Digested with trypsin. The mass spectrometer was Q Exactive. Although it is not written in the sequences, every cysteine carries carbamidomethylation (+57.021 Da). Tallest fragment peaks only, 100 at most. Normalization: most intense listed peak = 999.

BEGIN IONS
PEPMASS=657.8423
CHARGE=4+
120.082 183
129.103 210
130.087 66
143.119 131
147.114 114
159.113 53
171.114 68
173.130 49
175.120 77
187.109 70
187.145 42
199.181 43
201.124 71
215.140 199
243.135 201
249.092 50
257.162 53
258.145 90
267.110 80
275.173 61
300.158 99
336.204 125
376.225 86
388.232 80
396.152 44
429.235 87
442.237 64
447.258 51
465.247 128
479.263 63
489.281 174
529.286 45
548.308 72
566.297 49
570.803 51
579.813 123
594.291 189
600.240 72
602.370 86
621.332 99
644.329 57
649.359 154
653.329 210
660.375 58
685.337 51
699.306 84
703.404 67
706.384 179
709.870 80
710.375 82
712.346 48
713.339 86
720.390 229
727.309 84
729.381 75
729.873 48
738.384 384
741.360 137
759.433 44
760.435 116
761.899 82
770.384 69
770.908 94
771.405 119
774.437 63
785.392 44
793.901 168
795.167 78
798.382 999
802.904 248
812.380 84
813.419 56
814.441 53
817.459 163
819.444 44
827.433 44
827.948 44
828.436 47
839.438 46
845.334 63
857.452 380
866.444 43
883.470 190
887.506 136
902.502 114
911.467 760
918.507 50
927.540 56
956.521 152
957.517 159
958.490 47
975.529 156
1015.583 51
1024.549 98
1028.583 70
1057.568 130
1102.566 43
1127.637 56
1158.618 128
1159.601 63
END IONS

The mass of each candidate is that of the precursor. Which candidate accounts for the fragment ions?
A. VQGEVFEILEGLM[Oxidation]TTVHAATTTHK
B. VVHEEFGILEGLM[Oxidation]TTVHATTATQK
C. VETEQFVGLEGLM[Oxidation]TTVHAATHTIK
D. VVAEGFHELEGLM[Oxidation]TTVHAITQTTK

B, sequence VVHEEFGILEGLM[Oxidation]TTVHATTATQK. Matches among the b and y ions: 3 for A, 26 for B, 4 for C and 1 for D.

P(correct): 99%
Fragment matches: 120.082 immonium F, 129.103 y1-H2O, 130.087 y1-NH3, 143.119 int(GI-CO), 147.114 y1, 171.114 int(GI), 173.130 int(TV-CO), 201.124 int(TV), 215.140 int(LE-CO), 243.135 int(LE), 249.092 int(M[Oxidation]T), 257.162 y2-H2O, 258.145 y2-NH3, 267.110 int(HE), 275.173 y2, 300.158 int(LEG), 336.204 b3, 376.225 y3, 396.152 int(HEE), 429.235 y8^2, 447.258 y4, 465.247 b4, 529.286 y10^2, 548.308 y5, 566.297 a5, 570.803 y11-H2O^2, 579.813 y11^2, 594.291 b5, 621.332 y12-CH4SO^2, 644.329 y12-H2O^2, 649.359 y6, 653.329 y12^2, 706.384 y14-CH4SO^2, 709.870 y13^2, 710.375 y13^2 isotope, 720.390 y7, 729.381 y14-H2O^2, 729.873 y14-NH3^2, 738.384 y14^2, 741.360 b6, 770.384 a7, 770.908 y15-CH4SO^2, 771.405 y15-CH4SO^2 isotope, 785.392 b22^3, 793.901 y15-H2O^2, 798.382 b7, 802.904 y15^2, 839.438 y8-H2O, 857.452 y8, 883.470 a8, 911.467 b8, 956.521 y9, 957.517 y9 isotope, 1024.549 b9, 1057.568 y10, 1158.618 y11